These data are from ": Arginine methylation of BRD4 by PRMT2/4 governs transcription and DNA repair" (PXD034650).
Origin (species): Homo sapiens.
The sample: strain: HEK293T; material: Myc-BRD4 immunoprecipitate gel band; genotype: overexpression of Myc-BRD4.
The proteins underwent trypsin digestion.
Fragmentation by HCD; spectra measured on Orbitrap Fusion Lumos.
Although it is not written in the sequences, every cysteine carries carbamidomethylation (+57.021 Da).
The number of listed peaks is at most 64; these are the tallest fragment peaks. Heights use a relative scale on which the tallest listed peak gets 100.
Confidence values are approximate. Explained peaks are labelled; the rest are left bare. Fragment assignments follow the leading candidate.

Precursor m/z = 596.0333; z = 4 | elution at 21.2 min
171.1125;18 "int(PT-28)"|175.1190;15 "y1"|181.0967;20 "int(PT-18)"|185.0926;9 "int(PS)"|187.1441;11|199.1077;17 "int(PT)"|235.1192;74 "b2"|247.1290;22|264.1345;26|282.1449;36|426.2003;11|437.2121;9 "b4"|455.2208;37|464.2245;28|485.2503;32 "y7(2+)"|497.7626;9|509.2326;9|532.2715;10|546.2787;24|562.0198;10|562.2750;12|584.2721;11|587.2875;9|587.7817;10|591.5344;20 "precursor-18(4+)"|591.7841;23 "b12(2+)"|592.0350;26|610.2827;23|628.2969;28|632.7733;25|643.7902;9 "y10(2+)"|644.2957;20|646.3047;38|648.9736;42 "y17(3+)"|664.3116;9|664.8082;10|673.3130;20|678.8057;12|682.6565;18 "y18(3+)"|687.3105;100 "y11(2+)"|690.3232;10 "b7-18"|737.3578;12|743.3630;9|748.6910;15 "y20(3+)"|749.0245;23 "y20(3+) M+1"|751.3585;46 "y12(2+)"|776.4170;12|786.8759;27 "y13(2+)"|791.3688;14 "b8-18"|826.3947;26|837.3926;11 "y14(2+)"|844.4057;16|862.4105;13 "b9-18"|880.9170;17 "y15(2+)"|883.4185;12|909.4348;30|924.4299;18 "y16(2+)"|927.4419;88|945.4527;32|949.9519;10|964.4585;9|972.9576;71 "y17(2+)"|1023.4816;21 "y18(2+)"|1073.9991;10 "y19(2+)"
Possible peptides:
#1 HPTTPSSTAKSSS[Formyl]DSFEQFRR | 40%
#2 HPTTPSSTAKSS[Formyl]SDSFEQFRR | 30%
#3 HPTTPSSTAKS[Formyl]SSDSFEQFRR | 15%
Source protein: Bromodomain-containing protein 4 (BRD4, O60885); Residues: 1209-1229; Precursor neutral mass: 2380.104 Da